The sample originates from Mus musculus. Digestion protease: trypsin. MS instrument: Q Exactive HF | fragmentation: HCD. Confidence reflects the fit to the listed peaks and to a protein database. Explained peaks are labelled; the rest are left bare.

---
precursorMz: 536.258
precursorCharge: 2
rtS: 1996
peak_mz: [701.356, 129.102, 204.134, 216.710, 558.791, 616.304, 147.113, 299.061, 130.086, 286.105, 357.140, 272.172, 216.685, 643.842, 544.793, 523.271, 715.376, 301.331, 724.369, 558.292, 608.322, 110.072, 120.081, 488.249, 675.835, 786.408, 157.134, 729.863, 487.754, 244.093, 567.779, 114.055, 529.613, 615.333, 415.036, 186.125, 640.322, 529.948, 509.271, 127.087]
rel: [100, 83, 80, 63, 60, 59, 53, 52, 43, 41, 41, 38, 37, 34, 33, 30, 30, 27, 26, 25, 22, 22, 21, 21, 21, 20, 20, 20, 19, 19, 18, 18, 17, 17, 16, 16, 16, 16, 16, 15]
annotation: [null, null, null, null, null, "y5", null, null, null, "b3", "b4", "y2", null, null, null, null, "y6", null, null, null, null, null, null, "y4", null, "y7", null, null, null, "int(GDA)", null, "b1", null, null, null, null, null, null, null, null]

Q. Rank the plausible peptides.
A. [+42.0106]-AGDAVQSEPR
Estimated confidence: almost certain
Alternatives: -

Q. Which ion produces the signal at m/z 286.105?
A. What appears at m/z 286.105 is b3, namely the first 3 residues (AGD), charge 1+.

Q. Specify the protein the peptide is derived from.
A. Serine/threonine-protein kinase N1 (Pkn1, P70268), residues 2 to 11.

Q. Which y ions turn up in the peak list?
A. y2, y4, y5, y6 and y7.

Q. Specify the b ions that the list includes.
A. b1, b3 and b4.